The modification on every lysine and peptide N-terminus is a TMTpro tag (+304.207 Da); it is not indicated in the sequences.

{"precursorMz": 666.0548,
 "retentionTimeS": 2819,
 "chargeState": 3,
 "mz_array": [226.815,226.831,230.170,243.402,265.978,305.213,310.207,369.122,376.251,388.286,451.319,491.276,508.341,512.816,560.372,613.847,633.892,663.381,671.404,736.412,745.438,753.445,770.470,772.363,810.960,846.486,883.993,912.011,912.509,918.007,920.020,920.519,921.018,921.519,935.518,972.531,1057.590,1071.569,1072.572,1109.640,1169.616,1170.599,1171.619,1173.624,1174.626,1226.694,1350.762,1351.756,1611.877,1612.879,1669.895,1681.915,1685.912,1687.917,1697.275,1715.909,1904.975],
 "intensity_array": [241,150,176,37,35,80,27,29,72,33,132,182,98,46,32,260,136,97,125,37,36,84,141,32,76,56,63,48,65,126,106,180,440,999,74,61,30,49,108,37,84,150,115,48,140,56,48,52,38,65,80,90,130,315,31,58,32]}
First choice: ADTKSN[Deamidated]VYGK
Confidence: very strong
Chemical formula: C70[13C]21H149N15[15N]6O27 | Calculated mass: 1995.1458 Da | Precursor mass error: -1.6 ppm | Share of listed intensity explained: 24% | Backbone bonds with an ion: 7 of 9 | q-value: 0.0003 | Precursor neutral mass: 1995.143 Da | Residues the ladder does not order: T3-K4, S5-N6
Explained peaks: 613.847 b6^2+, 491.276 b2, 770.470 y4, 451.319 y1, 671.404 y3, 508.341 y2, 663.381 b7^2+, 753.445 y8^2+, 305.213 whole tag, 810.960 y9^2+, 376.251 b1, 972.531 y6, 1226.694 b6, 512.816 b4^2+, 736.412 internal-DTKS

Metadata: Digestion was done with trypsin. Spectrometer: Orbitrap Fusion Lumos.